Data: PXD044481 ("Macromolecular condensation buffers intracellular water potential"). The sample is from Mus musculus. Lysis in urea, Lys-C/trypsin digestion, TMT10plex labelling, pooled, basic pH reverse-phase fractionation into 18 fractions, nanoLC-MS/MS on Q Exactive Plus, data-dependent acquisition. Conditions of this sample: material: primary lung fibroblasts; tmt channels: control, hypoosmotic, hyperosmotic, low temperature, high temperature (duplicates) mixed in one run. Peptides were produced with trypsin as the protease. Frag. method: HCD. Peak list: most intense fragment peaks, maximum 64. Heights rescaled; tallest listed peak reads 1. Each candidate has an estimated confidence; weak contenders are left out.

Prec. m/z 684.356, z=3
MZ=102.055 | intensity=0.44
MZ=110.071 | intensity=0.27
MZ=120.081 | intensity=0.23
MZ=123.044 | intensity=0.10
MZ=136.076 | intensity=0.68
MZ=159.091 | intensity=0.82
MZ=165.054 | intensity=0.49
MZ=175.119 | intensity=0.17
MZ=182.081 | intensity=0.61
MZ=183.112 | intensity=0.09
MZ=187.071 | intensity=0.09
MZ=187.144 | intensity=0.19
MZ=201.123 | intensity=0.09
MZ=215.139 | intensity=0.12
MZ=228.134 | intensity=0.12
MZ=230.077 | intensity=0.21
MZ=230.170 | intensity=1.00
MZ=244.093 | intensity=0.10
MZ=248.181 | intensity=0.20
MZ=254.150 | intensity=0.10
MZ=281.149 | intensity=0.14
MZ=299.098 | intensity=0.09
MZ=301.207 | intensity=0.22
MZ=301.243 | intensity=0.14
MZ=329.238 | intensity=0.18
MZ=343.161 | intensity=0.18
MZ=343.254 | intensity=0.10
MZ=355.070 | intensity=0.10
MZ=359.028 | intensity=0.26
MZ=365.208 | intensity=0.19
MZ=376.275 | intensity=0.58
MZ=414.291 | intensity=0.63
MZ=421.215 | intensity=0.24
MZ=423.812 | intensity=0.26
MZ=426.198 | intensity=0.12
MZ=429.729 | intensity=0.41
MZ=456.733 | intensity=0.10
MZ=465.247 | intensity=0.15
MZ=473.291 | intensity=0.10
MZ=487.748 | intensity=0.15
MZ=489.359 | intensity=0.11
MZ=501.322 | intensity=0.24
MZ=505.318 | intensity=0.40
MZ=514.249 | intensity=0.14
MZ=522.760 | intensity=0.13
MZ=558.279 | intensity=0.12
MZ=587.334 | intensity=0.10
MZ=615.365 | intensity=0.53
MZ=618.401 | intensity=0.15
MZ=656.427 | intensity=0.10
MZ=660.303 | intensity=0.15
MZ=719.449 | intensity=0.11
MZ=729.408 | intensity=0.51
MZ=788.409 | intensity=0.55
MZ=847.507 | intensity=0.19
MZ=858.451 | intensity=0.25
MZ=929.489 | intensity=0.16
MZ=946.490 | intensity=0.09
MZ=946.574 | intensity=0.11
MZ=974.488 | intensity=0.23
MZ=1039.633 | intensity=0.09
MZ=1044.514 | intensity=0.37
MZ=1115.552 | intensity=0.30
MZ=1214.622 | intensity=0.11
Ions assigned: 182.081 = y1; 281.149 = y2; 301.207 = b1; 414.291 = b2; 501.322 = b3; 615.365 = b4; 729.408 = b5; 858.451 = b6; 929.489 = b7; 1044.514 = b8; 1115.552 = b9; 1214.622 = b10; 228.134 = int(GGL); 230.077 = int(DGG); 343.161 = int(LDGG); 102.055 = imm. E; 136.076 = imm. Y; 230.170 = tag ion
ID: [TMT6plex]-AISNNEADAVTLDGGLVY
Probability: 0.99
Chemical formula: C86[13C]4H144N21[15N]O32; Source protein: Serotransferrin (TF, Q29443); Organism: Bos taurus; Cleavage: one end was not made by the enzyme; Stretches of unproven order: T11-L16